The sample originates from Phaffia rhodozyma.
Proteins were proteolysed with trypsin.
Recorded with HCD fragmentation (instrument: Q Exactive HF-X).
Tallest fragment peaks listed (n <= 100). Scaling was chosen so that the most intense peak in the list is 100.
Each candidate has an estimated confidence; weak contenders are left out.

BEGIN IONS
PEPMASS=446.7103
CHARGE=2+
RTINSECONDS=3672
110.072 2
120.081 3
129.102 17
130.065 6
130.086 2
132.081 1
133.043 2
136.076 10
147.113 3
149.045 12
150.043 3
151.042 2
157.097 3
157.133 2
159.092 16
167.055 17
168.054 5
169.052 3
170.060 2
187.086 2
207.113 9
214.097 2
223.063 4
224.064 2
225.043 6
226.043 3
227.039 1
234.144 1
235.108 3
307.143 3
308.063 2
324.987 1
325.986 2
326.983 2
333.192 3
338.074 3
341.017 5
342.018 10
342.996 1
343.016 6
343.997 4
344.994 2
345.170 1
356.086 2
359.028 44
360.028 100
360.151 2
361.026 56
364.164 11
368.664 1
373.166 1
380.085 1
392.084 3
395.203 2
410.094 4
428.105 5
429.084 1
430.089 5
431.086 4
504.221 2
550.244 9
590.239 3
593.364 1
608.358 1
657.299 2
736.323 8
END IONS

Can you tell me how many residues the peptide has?
7 amino acid residues.

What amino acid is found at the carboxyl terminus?
That is lysine (K).

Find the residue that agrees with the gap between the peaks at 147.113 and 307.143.
Delta = 160.030; match: cysteine (C) with carbamidomethylation (residue mass 160.031).

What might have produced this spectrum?
GVWWGC(cam)K
Probability correct: 0.99

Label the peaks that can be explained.
a2	129.10
y1-NH3	130.09
C(cam) immonium	133.04
y1	147.11
b2	157.10
W immonium	159.09
y2	307.14
y5-NH3++	360.15
y3	364.16
y5++	368.66
y4	550.24
y5	736.32

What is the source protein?
Short-chain dehydrogenase (A0A0F7SJ65), residues 121 to 127.

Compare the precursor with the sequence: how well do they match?
The m/z calculates to 446.7103, so the error is -0.1 ppm.